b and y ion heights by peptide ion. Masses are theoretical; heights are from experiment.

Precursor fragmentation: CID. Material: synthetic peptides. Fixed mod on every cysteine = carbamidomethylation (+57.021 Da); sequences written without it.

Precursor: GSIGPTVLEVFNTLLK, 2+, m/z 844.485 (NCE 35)
258.145 1 b3
260.197 1 y2
315.166 2 b4
373.281 2 y3
412.219 1 b5
474.329 6 y4
482.279 1 y8++
513.267 2 b6
538.821 1 y9++
588.355 14 y10++
588.372 14 y5
612.335 12 b7
687.406 33 y12++
715.916 30 y13++
725.419 8 b8
735.440 24 y6
772.458 21 y14++
815.974 2 y15++
834.508 18 y7
854.462 1 b9
953.530 5 b10
963.551 36 y8
1076.635 100 y9
1100.599 4 b11
1175.703 10 y10
1214.642 3 b12
1276.751 2 y11
1315.689 2 b13
1373.804 20 y12
1428.773 2 b14
1430.825 9 y13
1541.857 3 b15
1543.909 1 y14

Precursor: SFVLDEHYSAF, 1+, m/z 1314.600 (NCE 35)
487.219 1 y4
562.287 2 b5
624.278 5 y5
691.330 8 b6
753.320 9 y6
828.389 36 b7
868.347 3 y7
981.431 8 y8
991.452 100 b8
1078.484 46 b9
1080.500 7 y9
1149.521 75 b10

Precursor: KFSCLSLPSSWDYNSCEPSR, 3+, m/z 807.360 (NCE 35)
262.120 5 b4++
262.151 5 y2
276.171 1 b2
359.204 35 y3
362.178 7 b6++
363.203 4 b3
368.158 4 y6++
425.180 5 y7++
467.247 5 b8++
488.246 17 y4
506.711 6 y8++
523.233 5 b4
554.279 4 b10++
564.225 5 y9++
636.317 14 b5
647.318 9 b11++
648.277 34 y5
657.264 14 y10++
700.780 9 y11++
704.832 31 b12++
723.349 20 b6
735.309 38 y6
744.296 29 y12++
786.364 22 b13++
792.823 100 y13++
836.433 68 b7
843.385 17 b14++
849.352 46 y7
849.365 46 y14++
886.901 9 b15++
892.881 11 y15++
933.486 5 b8
949.423 3 y16++
966.916 8 b16++
1012.415 24 y8
1020.518 3 b9
1029.438 6 y17++
1072.954 2 y18++
1079.964 4 b18++
1107.550 14 b10
1127.442 21 y9
1146.488 4 y19++
1293.630 7 b11
1408.657 12 b12
1487.586 1 y12
1571.720 2 b13
1584.638 1 y13
1685.763 1 b14
1772.795 1 b15

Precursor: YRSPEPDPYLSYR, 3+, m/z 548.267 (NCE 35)
175.119 1 y1
204.106 1 b3++
213.111 11 y3++
252.632 1 b4++
269.653 1 y4++
317.153 4 b5++
320.172 1 b2
338.182 2 y2
351.184 1 y5++
365.680 2 b6++
399.711 100 y6++
407.204 1 b3
423.193 15 b7++
425.214 11 y3
457.224 1 y7++
471.719 6 b8++
504.257 1 b4
505.751 42 y8++
538.298 15 y4
553.251 1 b9++
570.272 1 y9++
609.793 15 b10++
618.798 1 y10++
633.299 47 b5
653.309 3 b11++
662.314 1 y11++
701.362 6 y5
730.352 1 b6
734.841 1 b12++
740.365 1 y12++
798.414 26 y6
845.379 36 b7
913.441 1 y7
942.432 1 b8
1010.494 3 y8
1105.495 1 b9
1139.537 1 y9
1236.589 1 y10

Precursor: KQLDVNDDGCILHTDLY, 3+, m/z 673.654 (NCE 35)
243.140 1 b4++
257.161 1 b2
295.165 1 y2
370.245 1 b3
381.195 1 y6++
407.209 1 b7++
410.192 1 y3
437.737 1 y7++
464.722 1 b8++
485.272 1 b4
493.233 3 b9++
511.240 1 y4
517.752 1 y8++
546.263 1 y9++
573.248 3 b10++
603.777 1 y10++
648.299 2 y5
661.290 1 y11++
686.332 2 b12++
698.383 1 b6
718.312 1 y12++
754.862 6 b13++
761.383 2 y6
805.386 2 b14++
813.410 1 b7
825.359 1 y14++
862.899 10 b15++
874.467 1 y7
919.441 100 b16++
928.437 1 b8
945.931 1 y16++
985.458 1 b9
1034.498 1 y8
1091.519 1 y9
1145.489 1 b10
1206.546 1 y10
1258.573 1 b11
1321.573 1 y11
1371.657 1 b12

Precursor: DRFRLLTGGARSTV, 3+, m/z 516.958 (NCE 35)
210.106 1 b3++
219.134 5 y2
267.156 2 y5++
272.135 9 b2
288.156 33 b4++
295.666 2 y6++
306.166 1 y3
324.177 2 y7++
344.698 6 b5++
374.701 10 y8++
401.240 19 b6++
419.204 5 b3
431.243 7 y9++
451.764 21 b7++
462.267 5 y4
487.785 6 y10++
508.785 11 b9++
533.304 11 y5
544.304 18 b10++
565.836 5 y11++
575.305 3 b4
590.326 45 y6
622.355 5 b11++
639.370 97 y12++
647.347 100 y7
665.871 3 b12++
688.389 27 b5
748.395 72 y8
801.473 1 b6
861.479 10 y9
902.521 1 b7
959.542 1 b8
974.563 8 y10
1087.601 1 b10

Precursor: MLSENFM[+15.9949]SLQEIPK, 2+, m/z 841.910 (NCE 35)
244.166 24 y2
245.132 4 b2
332.164 3 b3
357.250 17 y3
461.206 4 b4
481.255 1 y8++
486.292 17 y4
554.789 1 y9++
575.249 6 b5
611.810 5 y10++
614.351 34 y5
676.332 4 y11++
719.848 46 y12++
722.318 9 b6
727.435 10 y6
776.390 10 y13++
814.467 51 y7
869.353 8 b7
956.385 3 b8
961.502 48 y8
1069.469 12 b9
1108.571 31 y9
1197.528 13 b10
1222.614 34 y10
1326.570 23 b11
1351.656 10 y11
1438.688 17 y12
1439.655 100 b12
1536.707 1 b13
1551.772 1 y13

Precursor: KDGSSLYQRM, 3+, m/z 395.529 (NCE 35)
150.058 3 y1
151.079 1 b3++
217.613 8 y3++
238.111 1 b5++
244.129 1 b2
294.653 23 b6++
299.144 100 y4++
301.151 1 b3
306.159 11 y2
355.686 11 y5++
376.185 37 b7++
388.183 2 b4
399.202 1 y6++
434.218 89 y3
440.214 11 b8++
471.229 12 y8++
475.215 44 b5
518.265 14 b9++
528.743 4 y9++
588.299 72 b6
597.281 96 y4
710.365 1 y5
751.362 4 b7
797.397 1 y6
884.429 1 y7

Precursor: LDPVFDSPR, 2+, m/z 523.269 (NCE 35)
175.119 1 y1
229.118 3 b2
272.172 1 y2
311.153 1 y5++
326.171 1 b3
359.204 2 y3
409.214 100 y7++
425.239 2 b4
466.727 2 y8++
474.231 3 y4
572.308 2 b5
621.299 7 y5
687.335 2 b6
720.367 1 y6
774.367 1 b7
817.420 11 y7
932.447 1 y8

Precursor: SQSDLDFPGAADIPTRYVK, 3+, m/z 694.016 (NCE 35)
216.098 5 b2
246.181 1 y2
283.176 1 y4++
303.130 2 b3
333.700 1 y5++
382.227 1 y6++
409.245 1 y3
418.157 1 b4
438.769 4 y7++
496.282 1 y8++
531.241 4 b5
565.346 1 y4
567.319 1 y10++
644.356 6 y12++
646.268 2 b6
666.393 3 y5
717.891 12 y13++
763.446 1 y6
775.404 22 y14++
793.336 1 b7
831.946 10 y15++
876.530 1 y7
889.460 22 y16++
890.389 8 b8
917.934 1 b17++
932.976 100 y17++
991.557 1 y8
997.005 1 y18++
1018.448 1 b10
1062.594 1 y9
1133.631 1 y10
1204.512 1 b12
1287.706 1 y12

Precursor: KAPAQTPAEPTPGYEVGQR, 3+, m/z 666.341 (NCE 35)
200.139 1 b2
230.137 1 y4++
297.192 1 b3
299.171 1 b6++
303.178 1 y2
360.199 4 y3
368.229 1 b4
376.190 1 y6++
383.216 1 b8++
404.701 1 y7++
447.738 5 b9++
453.227 100 y8++
459.267 5 y4
496.264 5 b10++
496.288 5 b5
503.751 1 y9++
546.788 17 b11++
552.278 33 y10++
588.310 6 y5
597.336 6 b6
616.799 2 y11++
623.825 2 b13++
652.318 2 y12++
694.388 1 b7
700.844 7 y13++
705.357 4 b14++
751.368 9 y14++
751.373 9 y6
765.425 4 b8
769.878 3 b15++
808.395 10 y7
815.397 1 y15++
819.412 6 b16++
847.923 1 b17++
850.916 1 y16++
894.468 45 b9
899.442 5 y17++
905.448 34 y8
911.952 1 b18++
934.961 2 y18++
991.521 1 b10
1006.495 1 y9
1092.568 26 b11
1103.548 6 y10
1189.621 1 b12
1232.591 1 y11
1246.643 1 b13
1303.628 1 y12
1400.680 1 y13
1501.728 1 y14
1538.749 1 b15
1629.787 1 y15

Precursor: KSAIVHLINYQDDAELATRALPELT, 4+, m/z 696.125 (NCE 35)
216.134 1 b2
233.150 2 y2
250.166 1 b5++
250.494 1 b7+++
287.171 1 b3
318.695 1 b6++
326.203 1 b9+++
362.192 1 y3
375.237 1 b7++
380.557 1 b10+++
400.237 1 y7++
400.255 1 b4
423.243 1 b11+++
431.779 2 b8++
459.245 100 y4
486.280 1 y9++
488.801 1 b9++
499.324 1 b5
499.928 1 b13+++
566.621 1 b15+++
570.332 1 b10++
572.329 4 y5
604.316 1 b16+++
607.343 1 y11++
627.995 1 b17+++
634.362 2 b11++
636.383 2 b6
643.366 1 y6
661.678 2 b18+++
691.875 1 b12++
713.711 20 b19+++
749.388 2 b13++
749.467 2 b7
757.888 1 y14++
784.907 1 b14++
794.748 1 y21+++
799.467 1 y7
832.443 1 y22+++
849.428 4 b15++
850.450 20 b23+++
856.122 1 y23+++
862.551 1 b8
885.133 1 y24+++
900.515 1 y8
903.449 1 y16++
905.970 2 b16++
941.489 2 b17++
960.471 1 y17++
971.552 1 y9
976.594 1 b9
992.013 1 b18++
1017.013 1 y18++
1070.063 1 b19++
1073.555 1 y19++
1084.636 1 y10
1105.582 55 b20++
1139.657 1 b10
1162.124 25 b21++
1275.172 1 b23++
1283.679 1 y23++
1382.743 1 b12